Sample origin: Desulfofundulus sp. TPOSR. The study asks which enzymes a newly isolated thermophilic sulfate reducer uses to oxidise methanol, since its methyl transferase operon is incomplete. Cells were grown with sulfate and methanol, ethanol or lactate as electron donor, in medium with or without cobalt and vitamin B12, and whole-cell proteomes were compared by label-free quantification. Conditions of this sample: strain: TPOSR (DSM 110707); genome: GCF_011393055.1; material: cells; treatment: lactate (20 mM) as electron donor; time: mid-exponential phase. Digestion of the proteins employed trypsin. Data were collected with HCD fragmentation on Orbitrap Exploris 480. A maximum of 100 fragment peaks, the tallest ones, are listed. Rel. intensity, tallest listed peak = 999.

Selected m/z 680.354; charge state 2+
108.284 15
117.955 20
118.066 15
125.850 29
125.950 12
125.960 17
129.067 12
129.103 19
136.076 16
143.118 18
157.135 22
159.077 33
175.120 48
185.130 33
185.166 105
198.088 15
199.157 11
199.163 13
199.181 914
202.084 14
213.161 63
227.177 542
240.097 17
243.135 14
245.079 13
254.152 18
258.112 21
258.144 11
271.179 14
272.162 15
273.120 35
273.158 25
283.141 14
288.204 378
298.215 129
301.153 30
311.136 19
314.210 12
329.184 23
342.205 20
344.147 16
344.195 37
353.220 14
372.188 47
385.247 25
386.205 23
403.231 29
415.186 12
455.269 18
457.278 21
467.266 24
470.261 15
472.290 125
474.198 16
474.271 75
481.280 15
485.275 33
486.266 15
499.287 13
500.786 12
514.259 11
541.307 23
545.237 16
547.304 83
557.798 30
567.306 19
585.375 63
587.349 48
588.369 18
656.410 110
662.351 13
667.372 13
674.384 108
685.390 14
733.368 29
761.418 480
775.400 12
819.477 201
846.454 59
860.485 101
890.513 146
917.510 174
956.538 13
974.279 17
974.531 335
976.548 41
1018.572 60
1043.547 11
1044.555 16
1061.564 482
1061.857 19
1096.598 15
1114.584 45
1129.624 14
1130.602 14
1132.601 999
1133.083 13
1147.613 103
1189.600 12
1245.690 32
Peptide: AVDEVLADPAGFR, probability 0.90
Monoisotopic mass: 1358.6830 Da; Bonds covered: 6 of 12; Source protein: Polysaccharide pyruvyl transferase CsaB (SAMN02745219_02175, A0A1M6I1L0); Residues whose order the peaks leave open: A1-V2, D3-E4, A7-D8, P9-F12
Peaks accounted for: 175.120 is y1 | 547.304 is y5 | 733.368 is y7 | 846.454 is y8 | 1189.600 is y11 | 415.186 is b4 | 514.259 is b5 | 143.118 is a2 | 258.144 is a3
Apparently also in the isolation window: IIASGGVSSLADLR [z=2] - 227.177 is b2 | 288.204 is y2 | 298.215 is b3 | 385.247 is b4 | 403.231 is y3 | 474.271 is y4 | 685.390 is b8 | 761.418 is y7 | 917.510 is y9 | 974.531 is y10 | 1061.564 is y11 | 1132.601 is y12 | 1245.690 is y13